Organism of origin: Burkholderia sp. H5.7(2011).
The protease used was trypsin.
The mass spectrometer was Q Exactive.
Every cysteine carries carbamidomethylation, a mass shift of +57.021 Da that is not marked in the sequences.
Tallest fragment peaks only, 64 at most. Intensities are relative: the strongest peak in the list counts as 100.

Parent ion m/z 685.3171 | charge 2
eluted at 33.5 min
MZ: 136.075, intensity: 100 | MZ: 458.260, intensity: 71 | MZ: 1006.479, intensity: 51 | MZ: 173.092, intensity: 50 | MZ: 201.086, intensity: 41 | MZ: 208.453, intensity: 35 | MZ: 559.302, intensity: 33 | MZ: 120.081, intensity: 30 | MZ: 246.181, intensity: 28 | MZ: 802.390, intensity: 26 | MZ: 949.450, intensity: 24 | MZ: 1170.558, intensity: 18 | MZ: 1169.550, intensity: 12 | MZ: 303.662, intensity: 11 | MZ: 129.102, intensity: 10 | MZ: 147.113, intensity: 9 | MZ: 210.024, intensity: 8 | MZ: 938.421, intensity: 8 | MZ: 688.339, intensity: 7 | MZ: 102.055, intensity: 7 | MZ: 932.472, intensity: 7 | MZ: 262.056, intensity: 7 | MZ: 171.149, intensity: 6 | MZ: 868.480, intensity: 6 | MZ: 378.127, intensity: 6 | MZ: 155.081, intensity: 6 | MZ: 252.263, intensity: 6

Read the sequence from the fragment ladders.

At charge 2+, a precursor m/z of 685.3171 gives a neutral mass of 1368.620 Da.

y series, reading in from the C-terminus, initial value water plus a proton (19.018):
y1 147.113: +128.095 = K
y2 246.181: +99.068 = V
y4 458.260: +212.079 = perhaps D + P (order unknown)
y5 559.302: +101.042 = T
y6 688.339: +129.037 = E
y7 802.390: +114.051 = N
y8 949.450: +147.060 = F
y9 1006.479: +57.029 = G
y10 1169.550: +163.071 = Y
MH+ - last y ion: 200.08 = perhaps A + E (order unknown)

From these steps alone: [200.08 Da]YGFNET[212.079 Da]VK.

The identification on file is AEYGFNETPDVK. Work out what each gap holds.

AE accounts for the 200.08 gap (calc. 200.080).
PD accounts for the 212.079 gap (calc. 212.080).
The whole peptide comes to 1368.620 Da, against 1368.620 measured.

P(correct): 0.99
Ions assigned: 102.055 (imm. E), 120.081 (imm. F), 129.102 (y1-H2O+), 136.075 (imm. Y), 147.113 (y1+), 173.092 (a2+), 201.086 (b2+), 246.181 (y2+), 458.260 (y4+), 559.302 (y5+), 688.339 (y6+), 802.390 (y7+), 949.450 (y8+), 1006.479 (y9+), 1169.550 (y10+)